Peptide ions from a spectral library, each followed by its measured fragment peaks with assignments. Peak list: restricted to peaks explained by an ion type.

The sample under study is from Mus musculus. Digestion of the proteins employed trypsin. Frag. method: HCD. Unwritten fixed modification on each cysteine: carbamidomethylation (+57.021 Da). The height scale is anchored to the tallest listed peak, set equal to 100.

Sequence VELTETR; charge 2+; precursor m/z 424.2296
158.091 12 y1-NH3
175.119 21 y1
197.128 5 int LT-H2O
201.124 57 a2
215.139 11 int LT
229.118 32 b2
259.141 10 y2-NH3
276.168 46 y2
405.208 13 y3
506.258 44 y4
601.329 4 y5-H2O
619.343 100 y5
730.377 16 y6-H2O
748.384 59 y6
Confidence: 99%

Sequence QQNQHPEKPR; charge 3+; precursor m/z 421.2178
175.119 19 y1
199.108 6 int PE-CO
227.102 8 int PE
240.097 6 b2-NH3
255.145 9 y2-NH3
272.172 20 y2
313.685 24 y5++
353.158 8 b3-H2O
383.239 6 y3-NH3
400.267 29 y3
437.733 11 y7-NH3++
481.215 17 b4-H2O
511.297 6 y4-H2O
529.307 29 y4
609.339 11 y5-NH3
626.362 100 y5
763.423 9 y6
Confidence: 99%

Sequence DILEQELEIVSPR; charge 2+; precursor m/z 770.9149
175.118 12 y1
201.124 100 a2
229.119 79 b2
243.133 32 int LE
272.173 27 y2
342.204 26 b3
359.204 97 y3
458.273 42 y4
526.793 12 y9-H2O++
571.353 59 y5
700.403 88 y6
728.350 15 b6
813.490 88 y7
942.534 84 y8
970.473 18 b8
1052.582 18 y9-H2O
1053.565 32 y9-NH3
1070.589 97 y9
1181.620 18 y10-H2O
1199.626 77 y10
Confidence: 99%

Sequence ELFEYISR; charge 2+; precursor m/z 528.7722
120.081 79 imm F
175.119 15 y1
215.140 69 a2
262.150 16 y2
277.118 33 int FE
372.195 15 b3-H2O
375.237 19 y3
538.298 93 y4
667.343 58 y5
814.406 100 y6
Confidence: 99%

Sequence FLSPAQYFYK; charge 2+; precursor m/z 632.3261
120.081 100 imm F
136.076 21 imm Y
233.165 89 a2
261.161 46 b2
457.247 31 y3
620.312 32 y4
819.406 40 y6
916.458 67 y7
1003.489 57 y8
Confidence: 99%